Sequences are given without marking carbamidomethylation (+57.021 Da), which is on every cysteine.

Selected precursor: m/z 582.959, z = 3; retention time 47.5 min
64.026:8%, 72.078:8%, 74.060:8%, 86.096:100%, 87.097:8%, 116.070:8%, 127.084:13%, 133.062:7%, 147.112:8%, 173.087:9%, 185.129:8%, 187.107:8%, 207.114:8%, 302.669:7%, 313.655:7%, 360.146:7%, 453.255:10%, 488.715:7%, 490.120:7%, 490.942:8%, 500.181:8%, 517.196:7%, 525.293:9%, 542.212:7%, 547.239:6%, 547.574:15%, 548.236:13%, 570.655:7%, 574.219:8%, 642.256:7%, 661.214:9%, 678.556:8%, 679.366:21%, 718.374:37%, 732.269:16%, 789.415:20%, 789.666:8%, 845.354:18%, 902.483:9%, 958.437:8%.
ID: ADGETEELLAGGPGTTTK
Estimated probability: 0.90
Modifications: none
Chemical formula: C72H119N19O31
Matched intensity: 48%
Cleavages seen: 6 of 17
Protein match: Putative respiratory nitrate reductase heme subunit ORF7 (HFX_5102, I3R9M7)
Protein's organism: Haloferax mediterranei
Measured neutral mass: 1745.855 Da
Stretches of unproven order: A1-E7, P13-T17
Labelled peaks:
64.026:8% "n/a", 72.078:8% "n/a", 74.060:8% "y1(2+)", 86.096:100% "immonium L/I", 87.097:8% "n/a", 116.070:8% "y2-NH3(2+)", 127.084:13% "n/a", 133.062:7% "n/a", 147.112:8% "y1", 173.087:9% "n/a", 185.129:8% "internal-LA", 187.107:8% "n/a", 207.114:8% "n/a", 302.669:7% "y6(2+)", 313.655:7% "n/a", 360.146:7% "n/a", 453.255:10% "n/a", 488.715:7% "n/a", 490.120:7% "n/a", 490.942:8% "n/a", 500.181:8% "n/a", 517.196:7% "n/a", 525.293:9% "n/a", 542.212:7% "n/a", 547.239:6% "n/a", 547.574:15% "n/a", 548.236:13% "n/a", 570.655:7% "n/a", 574.219:8% "n/a", 642.256:7% "n/a", 661.214:9% "n/a", 678.556:8% "n/a", 679.366:21% "n/a", 718.374:37% "y8", 732.269:16% "b7", 789.415:20% "y9", 789.666:8% "n/a", 845.354:18% "b8", 902.483:9% "n/a", 958.437:8% "b9".

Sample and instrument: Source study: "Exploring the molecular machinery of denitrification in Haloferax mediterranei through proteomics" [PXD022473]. The sample analysed here came from Haloferax mediterranei ATCC 33500. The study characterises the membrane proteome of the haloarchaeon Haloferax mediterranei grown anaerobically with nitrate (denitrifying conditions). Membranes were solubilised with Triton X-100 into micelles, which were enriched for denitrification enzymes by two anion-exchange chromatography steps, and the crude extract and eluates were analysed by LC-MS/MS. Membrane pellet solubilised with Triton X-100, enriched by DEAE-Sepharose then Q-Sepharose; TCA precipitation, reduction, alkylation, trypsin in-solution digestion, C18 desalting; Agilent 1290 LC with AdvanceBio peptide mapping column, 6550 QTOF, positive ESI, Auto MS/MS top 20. Sample details: strain: R-4 (ATCC 33500); material: membrane fraction (detergent micelles); genotype: wild type; treatment: anaerobic with 50 mM nitrate (denitrifying); time: 6 days anaerobic incubation; medium: 20% salt water with 0.5% yeast extract; extract: Triton X-100 solubilised membrane proteins; method: reversed-phase peptide LC, positive ESI QTOF, Auto MS/MS. enzyme=trypsin. Ions fragmented via CID.